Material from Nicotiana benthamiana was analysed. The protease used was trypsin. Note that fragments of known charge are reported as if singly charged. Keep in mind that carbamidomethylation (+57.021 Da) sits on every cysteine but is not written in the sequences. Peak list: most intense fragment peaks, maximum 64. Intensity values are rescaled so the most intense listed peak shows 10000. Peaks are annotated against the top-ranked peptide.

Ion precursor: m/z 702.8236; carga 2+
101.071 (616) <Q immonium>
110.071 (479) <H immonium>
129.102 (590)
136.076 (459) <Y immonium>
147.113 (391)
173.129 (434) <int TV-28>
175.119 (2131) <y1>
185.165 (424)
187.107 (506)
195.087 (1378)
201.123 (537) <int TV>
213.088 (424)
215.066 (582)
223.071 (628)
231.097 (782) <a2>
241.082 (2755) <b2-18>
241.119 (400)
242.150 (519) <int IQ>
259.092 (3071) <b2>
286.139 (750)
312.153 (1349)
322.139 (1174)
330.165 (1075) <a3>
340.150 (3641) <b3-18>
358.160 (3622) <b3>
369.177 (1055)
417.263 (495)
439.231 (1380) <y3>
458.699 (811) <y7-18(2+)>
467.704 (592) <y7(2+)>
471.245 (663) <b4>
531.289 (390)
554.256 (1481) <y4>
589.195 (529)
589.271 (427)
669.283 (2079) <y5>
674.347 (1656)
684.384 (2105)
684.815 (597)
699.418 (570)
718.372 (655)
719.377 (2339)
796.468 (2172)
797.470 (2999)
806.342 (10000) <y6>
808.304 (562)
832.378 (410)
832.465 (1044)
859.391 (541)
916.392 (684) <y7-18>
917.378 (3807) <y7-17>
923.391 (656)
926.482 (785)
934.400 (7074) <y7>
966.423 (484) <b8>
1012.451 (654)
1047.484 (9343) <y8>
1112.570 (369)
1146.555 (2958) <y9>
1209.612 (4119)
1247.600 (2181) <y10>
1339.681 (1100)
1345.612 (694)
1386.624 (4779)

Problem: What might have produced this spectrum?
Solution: (ac)-DTVIQHDDTYR 85%